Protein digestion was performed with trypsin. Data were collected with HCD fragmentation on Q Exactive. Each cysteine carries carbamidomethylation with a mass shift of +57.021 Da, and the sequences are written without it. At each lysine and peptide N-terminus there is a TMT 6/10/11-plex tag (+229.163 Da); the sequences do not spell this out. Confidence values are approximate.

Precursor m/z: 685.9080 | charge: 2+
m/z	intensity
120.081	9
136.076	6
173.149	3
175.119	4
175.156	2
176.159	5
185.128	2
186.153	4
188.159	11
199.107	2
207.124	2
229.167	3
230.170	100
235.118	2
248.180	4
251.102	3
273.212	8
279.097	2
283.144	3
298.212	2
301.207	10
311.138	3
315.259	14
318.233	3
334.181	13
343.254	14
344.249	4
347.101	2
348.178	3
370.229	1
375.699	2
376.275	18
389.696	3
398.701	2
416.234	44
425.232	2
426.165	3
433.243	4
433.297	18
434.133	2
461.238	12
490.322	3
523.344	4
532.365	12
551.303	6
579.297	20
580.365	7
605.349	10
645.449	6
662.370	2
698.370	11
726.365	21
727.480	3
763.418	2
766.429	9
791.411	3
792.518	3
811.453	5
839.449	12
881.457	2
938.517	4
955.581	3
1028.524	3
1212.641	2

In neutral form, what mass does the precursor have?
1369.801 Da, found by subtracting 1.00728 from the m/z and multiplying the difference by 2.

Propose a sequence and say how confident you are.
ADYFLVGK
Estimated probability: 99%
Other possibilities: n/a

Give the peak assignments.
120.081	immonium F
136.076	immonium Y
230.170	whole tag
273.212	a1
301.207	b1
376.275	y1
416.234	b2
426.165	internal DYF
433.297	y2
532.365	y3
551.303	a3
579.297	b3
645.449	y4
698.370	a4
726.365	b4
792.518	y5
811.453	a5
839.449	b5
938.517	b6
955.581	y6

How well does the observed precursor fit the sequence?
The calculated value is m/z 685.9078, and the resulting error is +0.2 ppm.